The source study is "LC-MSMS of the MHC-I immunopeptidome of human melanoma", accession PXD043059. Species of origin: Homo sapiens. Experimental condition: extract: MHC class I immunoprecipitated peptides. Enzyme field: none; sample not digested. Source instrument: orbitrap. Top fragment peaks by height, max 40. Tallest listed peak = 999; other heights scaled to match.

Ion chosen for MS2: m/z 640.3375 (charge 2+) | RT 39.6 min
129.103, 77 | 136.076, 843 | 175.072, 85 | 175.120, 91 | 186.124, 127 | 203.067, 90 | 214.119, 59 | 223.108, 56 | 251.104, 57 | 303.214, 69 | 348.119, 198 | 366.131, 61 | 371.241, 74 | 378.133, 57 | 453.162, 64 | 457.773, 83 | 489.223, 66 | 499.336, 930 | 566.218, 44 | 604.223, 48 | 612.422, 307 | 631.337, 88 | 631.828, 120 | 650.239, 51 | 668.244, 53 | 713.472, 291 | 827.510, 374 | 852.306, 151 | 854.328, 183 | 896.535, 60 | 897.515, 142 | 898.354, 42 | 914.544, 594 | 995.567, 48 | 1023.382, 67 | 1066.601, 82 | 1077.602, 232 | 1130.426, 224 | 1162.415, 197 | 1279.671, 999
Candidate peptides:
- DSYSNTLPVRK: confident, 99%
Calculated mass: 1278.6568 Da; Error: +2.8 ppm; Bonds covered: 7 of 10; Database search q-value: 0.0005; Organism: Homo sapiens; Precursor neutral mass: 1278.660 Da; Residues whose order the peaks leave open: D1-S2, P8-V9, R10-K11
Assigned peaks: 129.10 is y1-H2O | 136.08 is Imm-Y | 175.07 is a2 | 203.07 is b2 | 223.11 is internal-SY-CO | 251.10 is internal-SY | 303.21 is y2 | 348.12 is b3-H2O | 366.13 is b3 | 453.16 is b4 | 457.77 is y8²⁺ | 499.34 is y4 | 612.42 is y5 | 631.34 is precursor-H2O²⁺ | 631.83 is precursor-NH3²⁺ | 650.24 is b6-H2O | 668.24 is b6 | 713.47 is y6 | 827.51 is y7 | 896.54 is y8-H2O | 897.52 is y8-NH3 | 914.54 is y8 | 1077.60 is y9 | 1279.67 is precursor